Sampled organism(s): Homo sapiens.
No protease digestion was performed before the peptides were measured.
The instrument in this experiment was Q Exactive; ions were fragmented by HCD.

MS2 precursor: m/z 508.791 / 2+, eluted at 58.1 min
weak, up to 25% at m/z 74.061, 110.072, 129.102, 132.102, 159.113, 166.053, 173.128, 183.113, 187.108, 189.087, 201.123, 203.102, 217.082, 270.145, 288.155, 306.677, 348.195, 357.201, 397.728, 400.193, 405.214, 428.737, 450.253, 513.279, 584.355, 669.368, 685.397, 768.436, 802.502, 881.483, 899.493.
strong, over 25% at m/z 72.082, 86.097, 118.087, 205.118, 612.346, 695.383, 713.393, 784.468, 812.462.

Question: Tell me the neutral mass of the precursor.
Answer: 1015.567 Da; that is (m/z − 1.00728) times 2.

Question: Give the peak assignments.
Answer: 118.087: y1 +V, 205.118: y2 +S, 400.193: b3 +RDQ, 513.279: b4 +I, 612.346: b5 +V, 306.677: b5²⁺, 713.393: b6 +T, 357.201: b6²⁺, 812.462: b7 +V, 899.493: b8 +S, 450.253: b8²⁺, 187.108: y2-H2O, 695.383: b6-H2O, 348.195: b6-H2O²⁺, 397.728: b7-H2O²⁺, 881.483: b8-H2O, 584.355: a5, 685.397: a6, 784.468: a7, 173.128: int. VT-CO, 183.113: int. VT-H2O, 201.123: int. VT, 270.145: int. TVS-H2O, 288.155: int. TVS, 72.082: immonium V, 74.061: immonium T, 86.097: immonium L/I

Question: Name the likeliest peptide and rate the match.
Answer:
1. RDQIVTVSV | very high, 99%

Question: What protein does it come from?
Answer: Endogenous retrovirus group K member 21 Env polyprotein (ERVK-21, P61565), residues 690 to 698 (not unique: other genes encoding it, 7).

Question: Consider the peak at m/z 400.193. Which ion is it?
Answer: The peak at m/z 400.193 is the ion b3, which here means the first 3 residues (RDQ), charge 1+.

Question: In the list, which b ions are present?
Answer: b3, b4, b5, b6, b7 and b8.